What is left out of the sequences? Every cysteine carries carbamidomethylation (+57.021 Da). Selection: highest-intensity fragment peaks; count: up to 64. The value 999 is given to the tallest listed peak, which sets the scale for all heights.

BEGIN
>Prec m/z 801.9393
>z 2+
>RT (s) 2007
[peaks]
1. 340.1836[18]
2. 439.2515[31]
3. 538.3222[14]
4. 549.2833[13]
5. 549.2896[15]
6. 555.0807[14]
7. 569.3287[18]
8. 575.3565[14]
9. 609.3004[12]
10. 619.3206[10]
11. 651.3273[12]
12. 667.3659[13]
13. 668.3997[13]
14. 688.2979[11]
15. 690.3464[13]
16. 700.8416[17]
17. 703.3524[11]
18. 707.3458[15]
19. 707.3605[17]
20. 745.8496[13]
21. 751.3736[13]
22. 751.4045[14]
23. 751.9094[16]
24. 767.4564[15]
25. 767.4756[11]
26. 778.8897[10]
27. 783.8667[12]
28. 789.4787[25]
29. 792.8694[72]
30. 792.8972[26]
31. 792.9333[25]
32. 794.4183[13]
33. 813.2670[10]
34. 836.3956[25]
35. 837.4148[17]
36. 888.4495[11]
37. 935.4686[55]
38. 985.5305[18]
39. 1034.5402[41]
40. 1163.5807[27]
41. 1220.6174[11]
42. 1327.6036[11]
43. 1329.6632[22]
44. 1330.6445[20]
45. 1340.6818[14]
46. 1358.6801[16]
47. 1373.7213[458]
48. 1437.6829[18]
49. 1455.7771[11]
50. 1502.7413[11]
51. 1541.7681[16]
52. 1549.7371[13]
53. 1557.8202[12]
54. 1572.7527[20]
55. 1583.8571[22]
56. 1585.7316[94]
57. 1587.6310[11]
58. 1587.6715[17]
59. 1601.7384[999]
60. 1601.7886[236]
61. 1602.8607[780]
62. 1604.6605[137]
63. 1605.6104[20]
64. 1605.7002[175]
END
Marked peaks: 549.2896 y5 | 707.3605 y7 | 836.3956 y8 | 935.4686 y9 | 1034.5402 y10 | 1163.5807 y11 | 1373.7213 y13 | 751.4045 y14(2+) | 569.3287 b5 | 668.3997 b6 | 767.4756 b7 | 792.9333 parent-H2O(2+) | 1602.8607 parent | 751.9094 y14(2+) iso1
Proposed peptides:
- TKPLQ(+0.98)VVESASSEVK, very strong, 99%
Formula: C69H119N17O26; Calculated mass: 1601.8512 Da; Error: +8.0 ppm; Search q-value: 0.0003; Protein match: Electron transfer flavoprotein subunit beta (D1631_11605, A0A3M7TG19); Measured neutral mass: 1601.864 Da

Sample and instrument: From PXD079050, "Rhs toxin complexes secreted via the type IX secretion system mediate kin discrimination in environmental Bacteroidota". The biological material was derived from Chryseobacterium nematophagum. Experimental condition: material: culture supernatant (secreted proteins); time: overnight culture; extract: TCA precipitation. The protein sample was treated with trypsin for digestion. Instrument: timsTOF HT.